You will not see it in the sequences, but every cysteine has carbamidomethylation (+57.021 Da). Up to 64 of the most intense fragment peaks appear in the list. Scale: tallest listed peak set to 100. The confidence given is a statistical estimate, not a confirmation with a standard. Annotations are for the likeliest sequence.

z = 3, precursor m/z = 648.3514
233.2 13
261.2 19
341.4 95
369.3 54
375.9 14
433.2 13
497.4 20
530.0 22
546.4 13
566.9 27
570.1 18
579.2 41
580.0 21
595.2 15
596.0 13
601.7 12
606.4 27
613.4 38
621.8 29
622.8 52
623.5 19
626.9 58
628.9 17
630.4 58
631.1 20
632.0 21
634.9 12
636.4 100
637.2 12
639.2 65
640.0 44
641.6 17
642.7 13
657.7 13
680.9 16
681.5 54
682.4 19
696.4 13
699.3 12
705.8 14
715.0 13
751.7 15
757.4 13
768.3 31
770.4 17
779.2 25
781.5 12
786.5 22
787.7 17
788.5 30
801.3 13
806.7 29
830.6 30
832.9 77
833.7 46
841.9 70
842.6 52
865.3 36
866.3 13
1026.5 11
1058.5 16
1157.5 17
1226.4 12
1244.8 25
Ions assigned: y3+ at 369.3, y4+ at 497.4, y5+ at 699.3, y6+ at 786.5, y12++ at 705.8, y14++ at 806.7, y15++ at 841.9, b2+ at 261.2, b4+ at 433.2, b10+ at 1058.5, b10++ at 530.0, b11+ at 1157.5, b11++ at 579.2, b12+ at 1244.8, b12++ at 622.8, b6-H2O+ at 613.4, b13-H2O++ at 715.0, a2+ at 233.2
Sequence: FLATTPNSLLVSW[+15.9949]QPPR - 70% / FLATTPNSLLVSWQP[+15.9949]PR - 15% / FLATTPNSLLVSWQPP[+15.9949]R - 15%
Precursor neutral mass: 1942.032 Da

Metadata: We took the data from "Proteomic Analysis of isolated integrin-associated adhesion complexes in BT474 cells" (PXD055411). The sample is from Homo sapiens. Recorded for this sample: strain: BT474; material: isolated integrin-associated adhesion complexes. Which instrument? LTQ FT. Fragment masses are of low resolution, good to about 0.5 m/z.